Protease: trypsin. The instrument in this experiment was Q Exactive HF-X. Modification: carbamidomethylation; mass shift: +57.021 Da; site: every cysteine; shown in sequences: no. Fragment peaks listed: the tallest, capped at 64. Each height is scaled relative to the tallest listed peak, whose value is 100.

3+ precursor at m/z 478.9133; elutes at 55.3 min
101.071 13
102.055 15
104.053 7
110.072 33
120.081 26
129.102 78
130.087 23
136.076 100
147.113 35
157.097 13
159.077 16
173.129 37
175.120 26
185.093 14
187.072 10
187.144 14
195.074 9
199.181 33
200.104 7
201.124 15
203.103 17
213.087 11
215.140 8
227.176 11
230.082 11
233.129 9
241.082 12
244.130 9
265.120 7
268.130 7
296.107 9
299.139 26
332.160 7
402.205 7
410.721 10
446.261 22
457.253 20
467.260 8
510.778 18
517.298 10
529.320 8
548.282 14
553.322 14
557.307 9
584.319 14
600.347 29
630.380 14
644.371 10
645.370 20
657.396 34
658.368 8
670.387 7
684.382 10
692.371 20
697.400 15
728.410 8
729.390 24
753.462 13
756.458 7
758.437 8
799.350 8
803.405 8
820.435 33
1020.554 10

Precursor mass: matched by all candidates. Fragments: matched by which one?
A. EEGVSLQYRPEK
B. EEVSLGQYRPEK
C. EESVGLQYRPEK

A
Count the b and y ions that match: 8 for A, 5 for B and 6 for C.

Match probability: 0.99
Peaks accounted for:
* 101.071 = imm. Q
* 102.055 = a1
* 129.102 = y1-H2O
* 130.087 = y1-NH3
* 136.076 = imm. Y
* 147.113 = y1
* 241.082 = b2-H2O
* 244.130 = internal GVS
* 402.205 = y6-NH3 2+
* 410.721 = y6 2+
* 467.260 = y7 2+
* 510.778 = y8 2+
* 529.320 = y4
* 692.371 = y5
* 803.405 = y6-NH3
* 820.435 = y6
* 1020.554 = y8